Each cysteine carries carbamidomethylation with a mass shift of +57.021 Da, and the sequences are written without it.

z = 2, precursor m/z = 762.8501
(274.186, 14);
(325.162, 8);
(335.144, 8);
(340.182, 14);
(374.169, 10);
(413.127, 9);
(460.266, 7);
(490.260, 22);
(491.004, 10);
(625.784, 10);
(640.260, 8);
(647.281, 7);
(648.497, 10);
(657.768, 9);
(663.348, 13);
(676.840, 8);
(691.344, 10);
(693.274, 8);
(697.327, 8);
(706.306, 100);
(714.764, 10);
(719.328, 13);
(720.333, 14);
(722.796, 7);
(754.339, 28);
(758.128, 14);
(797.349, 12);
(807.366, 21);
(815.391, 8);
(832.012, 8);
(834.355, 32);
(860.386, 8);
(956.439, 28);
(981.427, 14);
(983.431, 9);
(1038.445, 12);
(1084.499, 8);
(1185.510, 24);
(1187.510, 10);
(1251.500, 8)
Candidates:
#1 LPEFGFDGGDSEVR - secure
Theoretical neutral mass: 1523.6892 Da; Precursor error: -2.4 ppm; Explained intensity: 54%; Bond coverage: 8 of 13; Protein match: Major tail protein (19, Q9B0A2); Position in protein: 58-71; Specificity: one end was not made by the enzyme; Order taken from the database: P2-E3, G8-D10, S11-E12, V13-R14
Matched peaks: {"y2": 274.186, "b3": 340.182, "internal-PEF": 374.169, "y4": 490.260, "a6": 663.348, "b6": 691.344, "y13(2+)": 706.306, "y7": 719.328, "p-NH3(2+)": 754.339, "y8": 834.355, "y9": 981.427, "y10": 1038.445, "y11": 1185.510, "b12": 1251.500}

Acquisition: The material is from Mycobacterium phage Bxb1. Experimental condition: material: purified phage particles; extract: SDS lysate, S-trap tryptic digest. The peptides result from digestion with trypsin. Data acquired on timsTOF Pro 2.